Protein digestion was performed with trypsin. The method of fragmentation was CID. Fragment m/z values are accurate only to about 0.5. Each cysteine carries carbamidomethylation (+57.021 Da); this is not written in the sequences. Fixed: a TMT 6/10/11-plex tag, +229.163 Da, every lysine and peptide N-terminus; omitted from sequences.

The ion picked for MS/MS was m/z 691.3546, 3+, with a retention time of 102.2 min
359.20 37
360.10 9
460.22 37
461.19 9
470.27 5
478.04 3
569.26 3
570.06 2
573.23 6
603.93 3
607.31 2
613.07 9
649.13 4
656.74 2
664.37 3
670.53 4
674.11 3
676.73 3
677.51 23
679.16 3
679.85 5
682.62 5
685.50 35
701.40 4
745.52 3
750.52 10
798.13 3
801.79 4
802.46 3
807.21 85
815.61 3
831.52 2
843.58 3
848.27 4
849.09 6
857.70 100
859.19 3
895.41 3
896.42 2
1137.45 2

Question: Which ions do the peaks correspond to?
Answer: 857.70: b14++, 807.21: b13++, 460.22: y4, 359.20: y3, 685.50: precursor-H2O+++, 677.51: b11-H2O++, 750.52: b12++, 461.19: y4 isotope, 613.07: b10++, 573.23: y5, 701.40: y6, 649.13: b5, 569.26: b9++, 1137.45: b9

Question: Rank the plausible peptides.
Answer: ASSSSPLDYSFQLTPSR
Confidence: confident, 99%

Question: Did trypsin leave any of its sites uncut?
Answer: Missed cleavages: none.

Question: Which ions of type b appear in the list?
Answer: b5, b9, b10, b12, b13 and b14.

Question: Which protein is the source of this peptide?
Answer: Serine/threonine-protein kinase PAK 5 (Pak5, Q8C015), residues 222 to 238.

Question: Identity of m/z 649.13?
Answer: At m/z 649.13: b5, corresponding to the first 5 residues (ASSSS), charge 1+.